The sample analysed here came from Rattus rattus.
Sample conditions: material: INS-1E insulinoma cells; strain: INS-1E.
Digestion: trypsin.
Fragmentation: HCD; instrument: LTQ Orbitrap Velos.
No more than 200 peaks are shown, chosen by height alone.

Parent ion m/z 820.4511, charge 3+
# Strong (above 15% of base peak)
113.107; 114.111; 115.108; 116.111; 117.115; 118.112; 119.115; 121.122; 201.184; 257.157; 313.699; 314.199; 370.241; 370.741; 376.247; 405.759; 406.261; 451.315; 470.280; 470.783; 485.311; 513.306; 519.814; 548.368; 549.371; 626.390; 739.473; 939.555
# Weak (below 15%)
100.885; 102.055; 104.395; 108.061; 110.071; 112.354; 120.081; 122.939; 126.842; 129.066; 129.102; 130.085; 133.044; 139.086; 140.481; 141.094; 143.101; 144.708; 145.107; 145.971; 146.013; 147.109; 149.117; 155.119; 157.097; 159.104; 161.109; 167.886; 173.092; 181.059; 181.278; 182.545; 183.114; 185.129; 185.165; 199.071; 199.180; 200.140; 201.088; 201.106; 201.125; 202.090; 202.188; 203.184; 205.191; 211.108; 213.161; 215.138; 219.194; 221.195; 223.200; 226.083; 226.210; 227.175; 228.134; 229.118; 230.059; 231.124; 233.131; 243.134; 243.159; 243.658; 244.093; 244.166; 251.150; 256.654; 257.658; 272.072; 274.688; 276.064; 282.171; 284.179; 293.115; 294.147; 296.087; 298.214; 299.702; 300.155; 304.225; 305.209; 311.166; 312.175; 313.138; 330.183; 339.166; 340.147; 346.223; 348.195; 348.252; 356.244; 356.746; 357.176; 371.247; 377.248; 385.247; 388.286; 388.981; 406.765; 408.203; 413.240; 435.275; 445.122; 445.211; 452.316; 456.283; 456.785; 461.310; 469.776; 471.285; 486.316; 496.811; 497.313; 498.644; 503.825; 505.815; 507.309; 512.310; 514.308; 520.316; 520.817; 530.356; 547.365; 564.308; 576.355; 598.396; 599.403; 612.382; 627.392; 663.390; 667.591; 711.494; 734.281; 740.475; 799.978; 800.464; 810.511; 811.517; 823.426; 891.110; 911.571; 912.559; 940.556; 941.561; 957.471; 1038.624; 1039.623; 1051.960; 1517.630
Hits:
  [iTRAQ8plex]-AHLLAEVIENLEC[Carbamidomethyl]DPK[iTRAQ8plex] | 99%
Calculated monoisotopic mass: 2458.3351 Da
Mass error: -1.5 ppm
Share of listed intensity explained: 79%
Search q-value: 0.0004
Protein: m7GpppX diphosphatase (Dcps, Q8K4F7)
Order not fixed by the main ion series: E9-E12
Assigned peaks: Imm-E at 102.055 | Imm-H at 110.071 | tag reporter at 113.107 | tag reporter at 114.111 | tag reporter at 115.108 | tag reporter at 116.111 | tag reporter at 117.115 | tag reporter at 118.112 | tag reporter at 119.115 | tag reporter at 121.122 | Imm-C(cam) at 133.044 | internal AE-CO at 173.092 | internal LA at 185.129 | internal VI-CO at 185.165 | internal LL-CO at 199.180 | internal NL-CO at 200.140 | internal AE at 201.088 | internal EV-CO at 201.125 | internal EV-H2O at 211.108 | internal VI at 213.161 | internal IE-CO at 215.138 | internal EN-H2O at 226.083 | internal LL at 227.175 | internal NL at 228.134 | internal EV at 229.118 | internal IE at 243.134 | internal EN at 244.093 | internal HL at 251.150 | b2++ at 257.157 | b2++ iso1 at 257.658 | y2++ at 274.688 | internal C[Carbamidomethyl]D at 276.064 | internal LLA at 298.214 | internal AEV at 300.155 | whole tag at 305.209 | b3++ at 313.699 | b3++ iso1 at 314.199 | internal IEN-H2O at 339.166 | a1+ at 348.252 | internal IEN at 357.176 | b4++ at 370.241 | b4++ iso1 at 370.741 | b4++ iso2 at 371.247 | b1+ at 376.247 | b1+ iso1 at 377.248 | b5++ at 405.759 | b5++ iso1 at 406.261 | b5++ iso2 at 406.765 | internal LAEV at 413.240 | internal HLLA at 435.275 | y1+ at 451.315 | y1+ iso1 at 452.316 | b6++ at 470.280 | b6++ iso1 at 470.783 | b6++ iso2 at 471.285 | a2+ at 485.311 | a2+ iso1 at 486.316 | b2+ at 513.306 | b2+ iso1 at 514.308 | b7++ at 519.814 | b7++ iso1 at 520.316 | b7++ iso2 at 520.817 | y2-H2O+ at 530.356 | y2+ at 548.368 | y2+ iso1 at 549.371 | b8++ at 576.355 | a3+ at 598.396 | a3+ iso1 at 599.403 | b3+ at 626.390 | b3+ iso1 at 627.392 | y3+ at 663.390 | b4+ at 739.473 | b4+ iso1 at 740.475 | b5+ at 810.511 | b5+ iso1 at 811.517 | y4+ at 823.426 | b6+ at 939.555 | b6+ iso1 at 940.556 | b6+ iso2 at 941.561 | b7+ at 1038.624 | b7+ iso1 at 1039.623